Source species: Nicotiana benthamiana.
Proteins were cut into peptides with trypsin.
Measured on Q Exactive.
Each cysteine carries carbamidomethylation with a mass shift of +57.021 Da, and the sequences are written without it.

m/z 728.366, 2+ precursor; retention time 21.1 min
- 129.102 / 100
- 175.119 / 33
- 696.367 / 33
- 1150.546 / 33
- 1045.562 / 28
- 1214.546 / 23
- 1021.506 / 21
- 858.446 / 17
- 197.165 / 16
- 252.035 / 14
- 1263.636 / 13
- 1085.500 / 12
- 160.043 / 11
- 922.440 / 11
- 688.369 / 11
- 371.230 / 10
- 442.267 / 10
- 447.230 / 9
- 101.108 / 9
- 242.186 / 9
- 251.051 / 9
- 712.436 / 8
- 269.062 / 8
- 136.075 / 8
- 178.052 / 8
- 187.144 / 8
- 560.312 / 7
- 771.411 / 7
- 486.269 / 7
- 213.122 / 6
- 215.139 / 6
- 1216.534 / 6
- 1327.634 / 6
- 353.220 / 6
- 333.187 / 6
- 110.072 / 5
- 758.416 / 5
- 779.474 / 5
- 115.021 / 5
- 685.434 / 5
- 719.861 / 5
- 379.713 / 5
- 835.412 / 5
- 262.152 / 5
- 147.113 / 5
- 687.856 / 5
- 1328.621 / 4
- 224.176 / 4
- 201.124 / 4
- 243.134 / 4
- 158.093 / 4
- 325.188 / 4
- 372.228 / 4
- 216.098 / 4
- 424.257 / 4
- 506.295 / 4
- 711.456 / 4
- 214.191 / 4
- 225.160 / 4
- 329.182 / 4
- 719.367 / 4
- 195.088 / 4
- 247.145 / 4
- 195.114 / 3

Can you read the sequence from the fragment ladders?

The uncharged mass of the precursor at m/z 728.366 (2+) is 1454.717 Da.

Reading from the C-terminal end, the y series starts at water plus a proton (19.018):
y1 175.119: +156.101 = R
y2 262.152: +87.033 = S
y3 333.187: +71.035 = A
y4 447.230: +114.043 = N
y5 560.312: +113.082 = L/I
y6 688.369: +128.057 = Q
y7 835.412: +147.043 = M(+15.99)
y8 922.440: +87.028 = S
y9 1085.500: +163.060 = Y
y10 1214.546: +129.046 = E
y11 1327.634: +113.088 = L/I
From the final y ion to the whole peptide (MH+): 128.09 = K

With a proton (1.007) as the starting point, the b ladder from the N-terminus reads:
b2 242.186: +241.179 = a mass that would fit K + L/I
b3 371.230: +129.044 = E

The matching sequence is KIEYSM(ox)QLNASR, which has a calculated mass of 1454.719 Da. The ladders do not distinguish L from I.

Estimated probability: 99%
Peaks accounted for: a1 at 101.108, immonium Y at 136.075, y1-17 at 158.093, y1 at 175.119, a2 at 214.191, b2-18 at 224.176, b2-17 at 225.160, b2 at 242.186, y2 at 262.152, y3 at 333.187, b3-18 at 353.220, b3 at 371.230, y4 at 447.230, y5 at 560.312, y6 at 688.369, p-64^2 at 696.367, p-18^2 at 719.367, p-17^2 at 719.861, y7-64 at 771.411, y7 at 835.412, y8-64 at 858.446, y8 at 922.440, y9-64 at 1021.506, y9 at 1085.500, y10-64 at 1150.546, y10 at 1214.546, y11-64 at 1263.636, y11 at 1327.634